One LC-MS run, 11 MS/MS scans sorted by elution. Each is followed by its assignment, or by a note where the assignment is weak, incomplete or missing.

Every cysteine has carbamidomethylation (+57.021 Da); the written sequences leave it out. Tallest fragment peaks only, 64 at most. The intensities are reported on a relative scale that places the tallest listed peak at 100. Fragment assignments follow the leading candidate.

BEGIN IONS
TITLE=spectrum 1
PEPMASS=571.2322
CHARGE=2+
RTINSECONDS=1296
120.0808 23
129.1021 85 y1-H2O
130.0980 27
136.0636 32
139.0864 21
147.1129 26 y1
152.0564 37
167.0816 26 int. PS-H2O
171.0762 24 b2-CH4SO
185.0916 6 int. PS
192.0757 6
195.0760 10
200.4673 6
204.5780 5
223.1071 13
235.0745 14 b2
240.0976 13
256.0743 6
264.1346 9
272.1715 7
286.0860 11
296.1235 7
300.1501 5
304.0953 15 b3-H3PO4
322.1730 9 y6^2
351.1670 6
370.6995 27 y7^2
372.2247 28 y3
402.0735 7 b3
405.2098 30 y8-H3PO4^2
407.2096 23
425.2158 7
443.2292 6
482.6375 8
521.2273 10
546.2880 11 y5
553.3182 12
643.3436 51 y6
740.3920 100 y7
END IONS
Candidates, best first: {"M[Oxidation]SS[Phospho]PPSSPQK": "98%"}
Observed mass: 1140.450 Da

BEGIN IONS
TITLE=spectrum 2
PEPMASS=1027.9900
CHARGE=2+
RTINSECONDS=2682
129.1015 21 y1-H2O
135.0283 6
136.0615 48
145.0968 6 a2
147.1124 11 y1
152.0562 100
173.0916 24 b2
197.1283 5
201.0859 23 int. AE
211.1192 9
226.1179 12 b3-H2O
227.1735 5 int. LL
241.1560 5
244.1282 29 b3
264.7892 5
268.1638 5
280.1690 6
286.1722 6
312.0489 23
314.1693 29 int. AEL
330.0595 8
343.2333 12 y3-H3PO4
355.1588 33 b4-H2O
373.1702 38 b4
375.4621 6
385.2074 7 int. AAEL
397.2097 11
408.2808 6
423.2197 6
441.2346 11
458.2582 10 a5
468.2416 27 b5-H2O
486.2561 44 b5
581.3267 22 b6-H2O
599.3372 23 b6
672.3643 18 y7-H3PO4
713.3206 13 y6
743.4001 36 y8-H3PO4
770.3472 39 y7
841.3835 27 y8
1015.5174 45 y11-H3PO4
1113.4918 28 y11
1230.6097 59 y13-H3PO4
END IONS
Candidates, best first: {"TAAELLQSQGSQAGGSQT[Phospho]LK": "75%", "TAAELLQSQGSQAGGS[Phospho]QTLK": "20%"}
The site of the modification is ambiguous.
Observed mass: 2053.965 Da

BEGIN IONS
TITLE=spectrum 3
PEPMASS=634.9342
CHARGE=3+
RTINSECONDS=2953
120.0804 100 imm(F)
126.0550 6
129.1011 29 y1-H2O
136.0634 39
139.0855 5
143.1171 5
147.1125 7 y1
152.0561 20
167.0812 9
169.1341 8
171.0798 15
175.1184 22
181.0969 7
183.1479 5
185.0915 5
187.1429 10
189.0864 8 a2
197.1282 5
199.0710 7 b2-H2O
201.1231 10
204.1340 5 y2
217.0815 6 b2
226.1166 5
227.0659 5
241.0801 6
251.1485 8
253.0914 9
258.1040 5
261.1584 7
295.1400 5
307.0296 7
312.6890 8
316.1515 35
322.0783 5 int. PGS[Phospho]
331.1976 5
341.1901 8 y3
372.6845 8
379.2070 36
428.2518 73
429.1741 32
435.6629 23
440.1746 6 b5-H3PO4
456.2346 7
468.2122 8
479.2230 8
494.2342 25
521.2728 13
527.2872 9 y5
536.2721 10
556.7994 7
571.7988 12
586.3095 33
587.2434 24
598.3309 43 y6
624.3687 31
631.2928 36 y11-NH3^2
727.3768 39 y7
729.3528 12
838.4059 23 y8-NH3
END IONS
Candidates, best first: {"ESPGS[Phospho]SEFFQEAVSHGK": "40%", "ES[Phospho]PGSSEFFQEAVSHGK": "35%", "ESPGSS[Phospho]EFFQEAVSHGK": "25%"}
The site of the modification is ambiguous.
Observed mass: 1901.781 Da

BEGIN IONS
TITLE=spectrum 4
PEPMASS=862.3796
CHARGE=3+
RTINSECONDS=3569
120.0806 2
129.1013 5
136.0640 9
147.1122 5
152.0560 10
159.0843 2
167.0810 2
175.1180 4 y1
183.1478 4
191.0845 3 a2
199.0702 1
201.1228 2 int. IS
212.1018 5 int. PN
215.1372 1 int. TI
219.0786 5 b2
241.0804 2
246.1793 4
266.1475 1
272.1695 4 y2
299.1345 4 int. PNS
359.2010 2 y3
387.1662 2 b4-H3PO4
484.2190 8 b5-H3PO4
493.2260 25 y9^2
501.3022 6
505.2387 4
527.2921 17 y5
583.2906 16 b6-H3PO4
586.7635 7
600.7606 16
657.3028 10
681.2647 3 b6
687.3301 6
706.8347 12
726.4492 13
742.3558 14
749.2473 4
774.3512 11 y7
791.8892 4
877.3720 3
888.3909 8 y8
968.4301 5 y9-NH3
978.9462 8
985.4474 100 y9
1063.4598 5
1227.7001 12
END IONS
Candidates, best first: {"SMVS[Phospho]PVPS[Phospho]PTGTISVPNSCPASPR": "40%", "SMVS[Phospho]PVPSPTGTIS[Phospho]VPNSCPASPR": "30%", "SMVS[Phospho]PVPSPTGT[Phospho]ISVPNSCPASPR": "15%", "SMVS[Phospho]PVPSPT[Phospho]GTISVPNSCPASPR": "5%"}
The site of the modification is ambiguous.
Observed mass: 2584.117 Da

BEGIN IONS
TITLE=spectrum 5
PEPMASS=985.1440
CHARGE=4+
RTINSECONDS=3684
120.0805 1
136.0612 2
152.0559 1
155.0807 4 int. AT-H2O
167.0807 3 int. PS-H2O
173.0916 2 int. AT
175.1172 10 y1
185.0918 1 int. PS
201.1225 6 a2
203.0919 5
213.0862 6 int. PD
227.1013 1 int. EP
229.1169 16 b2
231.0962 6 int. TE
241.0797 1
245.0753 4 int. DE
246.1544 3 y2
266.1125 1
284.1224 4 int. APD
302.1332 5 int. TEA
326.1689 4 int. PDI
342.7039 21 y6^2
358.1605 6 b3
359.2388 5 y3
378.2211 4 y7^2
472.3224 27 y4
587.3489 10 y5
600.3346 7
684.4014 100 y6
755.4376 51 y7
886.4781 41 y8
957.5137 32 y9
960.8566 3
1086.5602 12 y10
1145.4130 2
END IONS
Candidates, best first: {"IDEPST[Phospho]PYHSM[Oxidation]MGDDEDACSDTEATEAMAPDILAR": "30%", "IDEPS[Phospho]TPYHSM[Oxidation]MGDDEDACSDTEATEAMAPDILAR": "15%", "IDEPS[Phospho]TPYHSMM[Oxidation]GDDEDACSDTEATEAMAPDILAR": "15%", "IDEPSTPYHS[Phospho]M[Oxidation]MGDDEDACSDTEATEAMAPDILAR": "10%"}
The site of the modification is ambiguous.
Observed mass: 3936.547 Da

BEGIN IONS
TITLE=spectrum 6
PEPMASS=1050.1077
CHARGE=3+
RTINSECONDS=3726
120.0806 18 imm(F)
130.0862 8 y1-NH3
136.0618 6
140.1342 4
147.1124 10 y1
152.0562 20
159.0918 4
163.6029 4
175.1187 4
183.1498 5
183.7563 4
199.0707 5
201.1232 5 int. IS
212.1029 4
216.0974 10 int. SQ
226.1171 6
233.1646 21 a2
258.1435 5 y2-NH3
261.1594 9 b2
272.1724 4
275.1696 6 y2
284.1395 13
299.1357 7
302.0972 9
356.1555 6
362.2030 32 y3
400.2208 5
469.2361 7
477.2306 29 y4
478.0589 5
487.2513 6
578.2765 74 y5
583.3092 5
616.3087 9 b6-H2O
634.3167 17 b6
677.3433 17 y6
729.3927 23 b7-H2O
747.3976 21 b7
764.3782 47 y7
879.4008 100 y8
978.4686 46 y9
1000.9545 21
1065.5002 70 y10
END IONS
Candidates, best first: {"LFSGTQISTIAES[Phospho]EDS[Phospho]QESVDSVTDSQK": "30%", "LFSGTQIST[Phospho]IAESEDS[Phospho]QESVDSVTDSQK": "20%", "LFSGTQIS[Phospho]TIAESEDS[Phospho]QESVDSVTDSQK": "15%", "LFSGTQIST[Phospho]IAES[Phospho]EDSQESVDSVTDSQK": "10%"}
The site of the modification is ambiguous.
Observed mass: 3147.301 Da

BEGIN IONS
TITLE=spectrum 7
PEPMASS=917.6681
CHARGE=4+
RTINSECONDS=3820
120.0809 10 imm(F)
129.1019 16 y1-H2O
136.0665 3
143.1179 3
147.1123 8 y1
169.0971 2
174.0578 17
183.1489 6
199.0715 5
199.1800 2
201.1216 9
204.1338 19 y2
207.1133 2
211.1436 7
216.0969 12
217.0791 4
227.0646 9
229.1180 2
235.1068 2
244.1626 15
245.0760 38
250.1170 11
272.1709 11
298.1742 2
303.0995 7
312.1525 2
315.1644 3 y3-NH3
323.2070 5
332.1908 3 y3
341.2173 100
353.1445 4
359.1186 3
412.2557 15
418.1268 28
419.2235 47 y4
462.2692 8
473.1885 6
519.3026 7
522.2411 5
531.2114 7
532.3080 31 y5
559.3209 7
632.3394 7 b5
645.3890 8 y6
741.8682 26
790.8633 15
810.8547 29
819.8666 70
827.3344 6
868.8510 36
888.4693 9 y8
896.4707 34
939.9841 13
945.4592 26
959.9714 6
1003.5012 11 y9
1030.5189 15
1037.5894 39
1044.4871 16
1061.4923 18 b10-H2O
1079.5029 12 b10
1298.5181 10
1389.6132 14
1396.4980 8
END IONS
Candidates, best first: {"KFQDLSEGSSIS[Phospho]QLSFAEDISADEDDQILSQGK": "40%", "KFQDLSEGSSISQLS[Phospho]FAEDISADEDDQILSQGK": "20%", "KFQDLSEGSSISQLSFAEDIS[Phospho]ADEDDQILSQGK": "15%", "KFQDLS[Phospho]EGSSISQLSFAEDISADEDDQILSQGK": "5%"}
The site of the modification is ambiguous.
Observed mass: 3666.643 Da

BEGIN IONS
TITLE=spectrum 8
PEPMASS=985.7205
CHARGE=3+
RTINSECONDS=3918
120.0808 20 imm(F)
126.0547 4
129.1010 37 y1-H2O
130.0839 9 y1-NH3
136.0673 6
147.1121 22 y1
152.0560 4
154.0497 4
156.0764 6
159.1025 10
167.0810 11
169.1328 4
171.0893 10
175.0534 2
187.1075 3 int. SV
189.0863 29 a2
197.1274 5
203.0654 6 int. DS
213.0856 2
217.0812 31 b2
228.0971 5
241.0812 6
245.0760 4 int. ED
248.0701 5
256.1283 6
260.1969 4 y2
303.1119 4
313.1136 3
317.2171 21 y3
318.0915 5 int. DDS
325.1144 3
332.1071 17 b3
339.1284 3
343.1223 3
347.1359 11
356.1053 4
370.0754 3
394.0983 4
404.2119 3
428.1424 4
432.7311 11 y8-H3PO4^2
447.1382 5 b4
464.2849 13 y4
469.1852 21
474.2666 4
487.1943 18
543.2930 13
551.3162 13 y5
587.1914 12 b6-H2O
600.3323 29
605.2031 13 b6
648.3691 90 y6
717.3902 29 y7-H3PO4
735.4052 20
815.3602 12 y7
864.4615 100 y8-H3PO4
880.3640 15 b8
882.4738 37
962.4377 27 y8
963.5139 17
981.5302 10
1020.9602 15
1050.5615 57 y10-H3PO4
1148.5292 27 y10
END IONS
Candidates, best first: {"SEDDSAKFDS[Phospho]NEEDSASVFS[Phospho]PSFGLK": "75%", "SEDDSAKFDSNEEDS[Phospho]ASVFS[Phospho]PSFGLK": "15%"}
The site of the modification is ambiguous.
Observed mass: 2954.140 Da

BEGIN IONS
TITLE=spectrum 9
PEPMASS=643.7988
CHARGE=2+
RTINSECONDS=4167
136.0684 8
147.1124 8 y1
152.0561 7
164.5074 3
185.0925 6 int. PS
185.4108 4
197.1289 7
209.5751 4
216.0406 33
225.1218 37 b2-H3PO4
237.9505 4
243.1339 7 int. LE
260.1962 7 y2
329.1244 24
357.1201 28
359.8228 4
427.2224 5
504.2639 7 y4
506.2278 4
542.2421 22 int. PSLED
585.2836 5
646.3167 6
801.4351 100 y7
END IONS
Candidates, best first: {"[Acetyl]-S[Phospho]LYPSLEDLK": "70%", "[Acetyl]-SLY[Phospho]PSLEDLK": "25%"}
The site of the modification is ambiguous.
Observed mass: 1285.583 Da

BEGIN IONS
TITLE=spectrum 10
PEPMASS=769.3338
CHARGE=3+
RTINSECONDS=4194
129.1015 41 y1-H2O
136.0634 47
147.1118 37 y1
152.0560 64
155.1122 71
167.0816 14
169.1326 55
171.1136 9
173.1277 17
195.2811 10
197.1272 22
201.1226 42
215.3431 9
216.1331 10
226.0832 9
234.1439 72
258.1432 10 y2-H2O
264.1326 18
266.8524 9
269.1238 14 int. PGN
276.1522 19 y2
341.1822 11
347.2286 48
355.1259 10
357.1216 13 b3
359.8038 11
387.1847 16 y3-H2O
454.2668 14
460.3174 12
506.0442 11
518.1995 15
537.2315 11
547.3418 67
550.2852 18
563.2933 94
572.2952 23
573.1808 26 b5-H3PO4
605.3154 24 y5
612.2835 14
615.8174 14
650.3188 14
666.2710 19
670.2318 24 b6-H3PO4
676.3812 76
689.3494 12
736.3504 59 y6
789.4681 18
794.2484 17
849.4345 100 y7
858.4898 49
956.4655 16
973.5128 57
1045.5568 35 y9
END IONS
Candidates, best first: {"[Gln->pyro-Glu]-QMNM[Oxidation]S[Phospho]PPPGNAGPVIMSIEEK": "85%", "[Gln->pyro-Glu]-QM[Oxidation]NMS[Phospho]PPPGNAGPVIMSIEEK": "5%"}
The site of the modification is ambiguous.
Observed mass: 2304.980 Da

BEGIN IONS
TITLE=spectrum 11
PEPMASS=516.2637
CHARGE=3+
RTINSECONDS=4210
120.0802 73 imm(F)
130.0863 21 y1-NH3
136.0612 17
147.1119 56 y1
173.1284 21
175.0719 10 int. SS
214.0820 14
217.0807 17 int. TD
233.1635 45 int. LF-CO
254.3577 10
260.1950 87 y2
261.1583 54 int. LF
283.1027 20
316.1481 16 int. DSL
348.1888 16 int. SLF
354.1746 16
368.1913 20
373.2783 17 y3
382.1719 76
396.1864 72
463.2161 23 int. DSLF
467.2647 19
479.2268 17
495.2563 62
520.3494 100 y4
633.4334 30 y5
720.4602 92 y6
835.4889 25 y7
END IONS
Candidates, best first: {"VS[Phospho]SSGLTDSLFILK": "35%", "VSS[Phospho]SGLTDSLFILK": "30%", "VSSS[Phospho]GLTDSLFILK": "25%", "VSSSGLT[Phospho]DSLFILK": "10%"}
The site of the modification is ambiguous.
Observed mass: 1545.769 Da

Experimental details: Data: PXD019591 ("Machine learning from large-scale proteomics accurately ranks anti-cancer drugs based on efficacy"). Taxon: Homo sapiens. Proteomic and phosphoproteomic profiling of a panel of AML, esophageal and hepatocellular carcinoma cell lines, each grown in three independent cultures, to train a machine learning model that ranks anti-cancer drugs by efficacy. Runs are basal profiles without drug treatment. The sample: material: cancer cell line. For digestion, trypsin was used. Acquisition instrument: Q Exactive Plus.